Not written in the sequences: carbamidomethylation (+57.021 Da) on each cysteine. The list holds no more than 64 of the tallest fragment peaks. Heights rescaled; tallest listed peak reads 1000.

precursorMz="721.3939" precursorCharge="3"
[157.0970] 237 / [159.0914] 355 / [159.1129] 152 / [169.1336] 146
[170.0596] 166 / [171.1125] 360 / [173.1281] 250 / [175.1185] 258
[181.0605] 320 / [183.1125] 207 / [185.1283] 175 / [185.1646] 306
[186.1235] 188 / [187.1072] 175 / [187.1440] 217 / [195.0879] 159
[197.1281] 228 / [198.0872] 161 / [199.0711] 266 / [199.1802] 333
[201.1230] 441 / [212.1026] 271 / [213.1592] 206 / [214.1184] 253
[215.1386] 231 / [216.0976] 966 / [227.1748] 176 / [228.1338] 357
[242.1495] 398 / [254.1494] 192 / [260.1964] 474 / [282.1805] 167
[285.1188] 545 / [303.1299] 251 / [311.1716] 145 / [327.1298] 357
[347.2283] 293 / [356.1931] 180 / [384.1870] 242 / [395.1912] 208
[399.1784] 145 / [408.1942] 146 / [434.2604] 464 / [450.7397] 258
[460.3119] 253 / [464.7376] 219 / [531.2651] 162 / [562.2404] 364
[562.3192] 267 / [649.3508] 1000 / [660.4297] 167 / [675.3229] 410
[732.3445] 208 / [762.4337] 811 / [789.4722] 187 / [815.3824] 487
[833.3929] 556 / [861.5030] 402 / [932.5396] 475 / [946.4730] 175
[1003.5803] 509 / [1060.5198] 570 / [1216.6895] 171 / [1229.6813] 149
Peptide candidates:
1. HGGFYLGTIGGVAAVLSQSSIK: 99%
PTMs: none; Error: +3.1 ppm; Explained intensity: 71%; Backbone bonds with an ion: 17 of 21; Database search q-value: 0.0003; Stretches of unproven order: H1-G2, G3-F4, I21-K22
Fragment ions: 157.0970 [internal GV], 171.1125 [internal LG], 173.1281 [internal LS-CO], 183.1125 [internal LS-H2O], 185.1646 [internal VL-CO], 187.1440 [internal TI-CO], 195.0879 [b2+], 197.1281 [internal TI-H2O], 198.0872 [internal SQ-H2O], 201.1230 [internal LS], 213.1592 [internal VL], 214.1184 [internal GGV], 215.1386 [internal TI], 216.0976 [internal SQ], 228.1338 [internal IGG], 242.1495 [internal VAA], 260.1964 [y2+], 285.1188 [internal SQS-H2O], 303.1299 [internal SQS], 347.2283 [y3+], 399.1784 [b4+], 408.1942 [b8-H2O++], 434.2604 [y4+], 464.7376 [b9-H2O++], 562.2404 [b5+], 562.3192 [y5+], 649.3508 [y6+], 675.3229 [b6+], 732.3445 [b7+], 762.4337 [y7+], 815.3824 [b8-H2O+], 833.3929 [b8+], 861.5030 [y8+], 932.5396 [y9+], 946.4730 [b9+], 1003.5803 [y10+], 1060.5198 [b11+], 1216.6895 [y13+]

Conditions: The digest was prepared with trypsin. Setup: Q Exactive, HCD.